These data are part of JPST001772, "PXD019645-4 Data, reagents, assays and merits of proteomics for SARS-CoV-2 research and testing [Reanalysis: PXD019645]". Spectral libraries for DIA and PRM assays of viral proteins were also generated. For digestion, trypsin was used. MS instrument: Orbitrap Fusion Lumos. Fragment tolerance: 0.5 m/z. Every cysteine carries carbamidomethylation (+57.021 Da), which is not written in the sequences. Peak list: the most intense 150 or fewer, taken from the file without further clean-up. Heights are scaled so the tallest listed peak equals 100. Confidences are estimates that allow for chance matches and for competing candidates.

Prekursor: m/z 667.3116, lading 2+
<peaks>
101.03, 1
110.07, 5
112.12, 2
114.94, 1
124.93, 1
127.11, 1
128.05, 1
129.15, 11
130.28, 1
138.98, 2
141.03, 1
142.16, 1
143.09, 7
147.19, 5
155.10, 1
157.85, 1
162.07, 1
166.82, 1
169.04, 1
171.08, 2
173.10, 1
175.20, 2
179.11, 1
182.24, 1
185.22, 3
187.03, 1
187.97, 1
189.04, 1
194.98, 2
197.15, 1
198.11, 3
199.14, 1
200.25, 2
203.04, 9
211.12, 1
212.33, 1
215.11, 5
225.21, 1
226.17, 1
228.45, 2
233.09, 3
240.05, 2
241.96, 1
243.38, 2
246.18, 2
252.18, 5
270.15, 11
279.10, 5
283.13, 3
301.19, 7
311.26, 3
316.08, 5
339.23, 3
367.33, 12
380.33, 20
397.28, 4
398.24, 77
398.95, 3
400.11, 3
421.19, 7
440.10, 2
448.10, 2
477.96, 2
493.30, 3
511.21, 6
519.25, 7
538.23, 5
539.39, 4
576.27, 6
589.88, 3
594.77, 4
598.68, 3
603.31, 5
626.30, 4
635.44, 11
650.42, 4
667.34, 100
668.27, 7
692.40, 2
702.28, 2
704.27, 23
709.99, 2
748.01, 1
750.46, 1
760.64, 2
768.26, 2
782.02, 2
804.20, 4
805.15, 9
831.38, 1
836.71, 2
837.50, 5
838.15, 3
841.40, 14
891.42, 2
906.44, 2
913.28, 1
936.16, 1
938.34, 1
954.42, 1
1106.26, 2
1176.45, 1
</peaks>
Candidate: M[Oxidation]MTLHQQCIR
Confidence in the match: highly likely
Runners-up: MM[Oxidation]TLHQQCIR, less likely
Positional isomers that this scan does not fully resolve.
Mods: oxidation on M1
Molecular formula: C53H92N18O16S3
Theoretical neutral mass: 1332.6101 Da
Precursor mass error: -1.1 ppm
Bonds covered: 6 of 9
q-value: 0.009
Stretches of unproven order: M1-M2, T3-L4, C8-I9
Identified fragments for the leading candidate:
175.20: y1
448.10: y3
576.27: y4
704.27: y5
841.40: y6
421.19: y6^2
279.10: b2
493.30: b4
270.15: y2-18
519.25: y8-18^2
110.07: imm(H)